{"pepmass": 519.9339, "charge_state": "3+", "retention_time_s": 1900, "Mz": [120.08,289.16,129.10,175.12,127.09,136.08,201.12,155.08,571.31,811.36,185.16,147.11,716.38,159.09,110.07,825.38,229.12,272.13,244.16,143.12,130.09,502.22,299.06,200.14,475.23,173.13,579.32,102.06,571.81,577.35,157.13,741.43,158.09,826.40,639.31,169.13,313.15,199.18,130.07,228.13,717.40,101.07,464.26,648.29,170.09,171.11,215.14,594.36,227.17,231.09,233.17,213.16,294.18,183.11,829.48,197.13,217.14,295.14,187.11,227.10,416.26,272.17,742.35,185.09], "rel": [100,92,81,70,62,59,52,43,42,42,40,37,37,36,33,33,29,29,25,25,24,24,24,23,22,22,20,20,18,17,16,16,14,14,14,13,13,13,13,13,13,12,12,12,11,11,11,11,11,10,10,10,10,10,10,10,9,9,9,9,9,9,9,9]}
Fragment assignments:
120.08	imm. F
175.12	y1
127.09	a2
136.08	imm. Y
155.08	b2
571.31	y9 2+
716.38	y5
110.07	imm. H
825.38	b8-NH3
579.32	y4
158.09	y1-NH3
313.15	int. PSQ
101.07	imm. Q
829.48	y6
416.26	y3
Putative IDs:
1. GPFDPSQIHYIQR - near certain, 99%
PTMs: none | Formula: C71H104N20O20 | Monoisotopic mass: 1556.7736 Da | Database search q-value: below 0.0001

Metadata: Organism(s): Arabidopsis thaliana. The sample: strain: Col-0; material: seedling nuclei; time: 15-day-old seedlings; medium: MS medium with 1% sucrose; extract: nuclear protein extract. Cleaved with trypsin. The spectra were recorded on Q Exactive Plus.